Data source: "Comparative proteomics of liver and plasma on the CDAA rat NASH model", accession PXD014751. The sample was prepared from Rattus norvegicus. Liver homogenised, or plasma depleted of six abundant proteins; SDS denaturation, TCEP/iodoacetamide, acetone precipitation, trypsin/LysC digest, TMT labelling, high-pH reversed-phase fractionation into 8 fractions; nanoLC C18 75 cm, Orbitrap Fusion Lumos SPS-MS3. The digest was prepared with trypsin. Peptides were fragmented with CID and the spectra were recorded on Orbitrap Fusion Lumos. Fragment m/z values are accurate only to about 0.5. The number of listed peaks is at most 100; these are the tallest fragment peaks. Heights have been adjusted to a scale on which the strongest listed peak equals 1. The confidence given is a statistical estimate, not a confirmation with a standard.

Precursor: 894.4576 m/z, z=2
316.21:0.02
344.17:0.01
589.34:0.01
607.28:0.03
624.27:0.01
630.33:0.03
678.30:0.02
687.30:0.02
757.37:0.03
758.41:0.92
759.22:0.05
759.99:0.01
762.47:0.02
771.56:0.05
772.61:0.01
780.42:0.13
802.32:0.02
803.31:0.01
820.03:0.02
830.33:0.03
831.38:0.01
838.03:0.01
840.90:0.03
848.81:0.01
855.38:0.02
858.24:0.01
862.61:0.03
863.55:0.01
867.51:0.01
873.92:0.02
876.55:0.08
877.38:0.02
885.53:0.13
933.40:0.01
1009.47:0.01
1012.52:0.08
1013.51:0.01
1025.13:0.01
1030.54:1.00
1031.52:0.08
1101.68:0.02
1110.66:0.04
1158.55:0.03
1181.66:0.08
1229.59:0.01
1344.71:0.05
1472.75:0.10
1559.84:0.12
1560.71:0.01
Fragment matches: 607.28 (y(5)); 630.33 (b(4)); 678.30 (y(6)); 758.41 (b(6)); 759.22 (b(6) iso1); 762.47 (y(7)-NH3); 885.53 (parent-H2O^2); 1012.52 (y(10)-H2O); 1030.54 (y(10)); 1031.52 (y(10) iso1); 1110.66 (b(10)); 1158.55 (y(12)); 1181.66 (b(11)); 1344.71 (b(12)); 1472.75 (b(13)); 1559.84 (b(14)); 1560.71 (b(14) iso1)
Call: (+229.16)-NTNAGAPPGTAYQSPL - firm, 99%
Monoisotopic mass: 1786.9053 Da
Mass error: -2.6 ppm
Explained intensity: 79%
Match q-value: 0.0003
Species: Rattus norvegicus
Termini: one end was not made by the enzyme